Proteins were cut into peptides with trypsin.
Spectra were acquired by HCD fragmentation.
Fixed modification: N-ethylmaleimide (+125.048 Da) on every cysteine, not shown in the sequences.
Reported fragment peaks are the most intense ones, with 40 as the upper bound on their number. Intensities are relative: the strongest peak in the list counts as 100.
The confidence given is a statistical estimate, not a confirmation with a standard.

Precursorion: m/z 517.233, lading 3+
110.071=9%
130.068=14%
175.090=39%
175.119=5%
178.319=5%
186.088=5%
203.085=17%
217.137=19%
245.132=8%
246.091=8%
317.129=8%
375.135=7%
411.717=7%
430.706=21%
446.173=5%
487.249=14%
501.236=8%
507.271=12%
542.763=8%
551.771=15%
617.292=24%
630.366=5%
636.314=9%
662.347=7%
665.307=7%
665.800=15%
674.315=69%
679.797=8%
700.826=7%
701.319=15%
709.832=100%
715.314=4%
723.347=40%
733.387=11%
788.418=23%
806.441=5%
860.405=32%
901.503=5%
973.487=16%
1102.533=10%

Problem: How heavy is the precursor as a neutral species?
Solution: Neutral mass: 1548.677 Da; formula: (m/z − 1.00728) × 3.

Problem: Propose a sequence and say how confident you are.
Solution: MANMELHSEGFGAR (prob. 0.99)

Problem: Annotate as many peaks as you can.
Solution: 175.119 y1+, 507.271 y5+, 636.314 y6+, 723.347 y7+, 860.405 y8+, 430.706 y8++, 973.487 y9+, 487.249 y9++, 1102.533 y10+, 551.771 y10++, 617.292 y11++, 674.315 y12++, 709.832 y13++, 203.085 b2+, 317.129 b3+, 542.763 y10-H2O++, 665.307 y12-H2O++, 665.800 y12-NH3++, 700.826 y13-H2O++, 701.319 y13-NH3++, 175.090 a2+, 186.088 AN internal, 246.091 NM internal, 375.135 NME internal, 446.173 ANME internal, 110.071 H immonium